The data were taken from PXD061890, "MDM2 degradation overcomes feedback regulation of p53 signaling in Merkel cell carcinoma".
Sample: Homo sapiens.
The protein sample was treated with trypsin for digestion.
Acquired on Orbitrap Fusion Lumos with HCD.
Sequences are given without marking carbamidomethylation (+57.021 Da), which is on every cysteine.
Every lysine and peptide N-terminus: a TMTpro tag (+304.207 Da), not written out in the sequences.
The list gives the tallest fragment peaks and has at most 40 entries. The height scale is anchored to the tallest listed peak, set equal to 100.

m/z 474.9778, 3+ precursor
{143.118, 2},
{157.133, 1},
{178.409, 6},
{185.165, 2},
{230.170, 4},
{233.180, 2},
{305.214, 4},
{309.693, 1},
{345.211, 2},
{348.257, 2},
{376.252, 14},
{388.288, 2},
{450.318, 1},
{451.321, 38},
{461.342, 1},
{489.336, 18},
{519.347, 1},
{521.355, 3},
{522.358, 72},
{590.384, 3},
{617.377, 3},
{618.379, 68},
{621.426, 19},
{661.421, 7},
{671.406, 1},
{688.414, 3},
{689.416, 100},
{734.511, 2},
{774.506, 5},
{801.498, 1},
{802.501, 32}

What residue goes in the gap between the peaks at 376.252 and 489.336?
Gap of 113.084 observed, consistent with residue mass 113.084 for leucine or isoleucine (L/I).

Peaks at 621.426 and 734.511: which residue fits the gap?
Gap: 113.085 | Match: leucine or isoleucine (L/I) | Residue mass: 113.084

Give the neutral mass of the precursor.
The value is 1421.912 Da, the product of (m/z − 1.00728) and 3.

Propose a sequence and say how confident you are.
ALEALVAK
ID confidence: high

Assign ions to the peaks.
b4 689.416
y2 522.358
b3 618.379
y1 451.321
b5 802.501
y3 621.426
b2 489.336
b1 376.252
a4 661.421
a5 774.506
cleaved tag 305.214
a3 590.384
a1 348.257
y4 734.511
a2 461.342
b4-H2O 671.406

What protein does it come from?
Aldo-keto reductase family 1 member A1 (AKR1A1, P14550), residues 146 to 153.